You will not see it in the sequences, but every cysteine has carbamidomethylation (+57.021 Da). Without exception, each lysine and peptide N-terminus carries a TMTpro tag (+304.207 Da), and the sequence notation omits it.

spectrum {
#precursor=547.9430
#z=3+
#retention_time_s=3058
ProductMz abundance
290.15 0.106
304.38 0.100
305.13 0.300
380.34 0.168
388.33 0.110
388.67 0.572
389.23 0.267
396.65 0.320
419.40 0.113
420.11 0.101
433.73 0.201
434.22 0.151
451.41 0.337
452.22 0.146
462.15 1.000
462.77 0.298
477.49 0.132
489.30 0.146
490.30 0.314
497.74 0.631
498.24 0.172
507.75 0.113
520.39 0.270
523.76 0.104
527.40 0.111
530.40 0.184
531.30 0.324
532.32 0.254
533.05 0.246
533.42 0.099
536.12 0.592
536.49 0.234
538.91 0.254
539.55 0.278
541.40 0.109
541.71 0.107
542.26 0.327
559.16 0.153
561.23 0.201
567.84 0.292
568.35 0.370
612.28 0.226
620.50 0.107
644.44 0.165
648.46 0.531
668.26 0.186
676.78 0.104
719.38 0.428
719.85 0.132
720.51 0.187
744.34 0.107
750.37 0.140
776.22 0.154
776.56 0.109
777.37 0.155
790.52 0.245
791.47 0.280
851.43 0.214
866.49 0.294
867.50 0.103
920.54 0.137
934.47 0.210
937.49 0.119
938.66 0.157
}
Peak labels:
y2	290.15
y8^2+	433.73
y4	490.30
y9^2+ or b6^2+	497.74
b7^2+	541.40
p-18^3+	542.26
y5	561.23
b9^2+	620.50
y6 or b3	648.46
b10^2+	676.78
y7	719.38
y8	866.49
y8 13C	867.50
Proposed sequence: DNNQFASASLDR
Confidence: 0.99
Close rivals: none in contention
PTMs: only the fixed ones
Precursor error: -0.4 ppm
Backbone bonds with an ion: 6 of 11
Taxon: Homo sapiens
Observed mass: 1640.807 Da
Residues the ladder does not order: D1-Q4, A6-S7, D11-R12

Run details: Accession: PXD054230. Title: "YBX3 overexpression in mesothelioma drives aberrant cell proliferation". Organism: Homo sapiens. Recorded for this sample: material: cultured cells; mixed conditions: mesothelioma patient-derived cell lines 7T, 8T, 13T and healthy primary control cells. The protease used was trypsin. The fragmentation method was CID, and the measurements were made on Orbitrap Fusion Lumos. Fragments were measured at unit resolution, so match them within 0.5 m/z.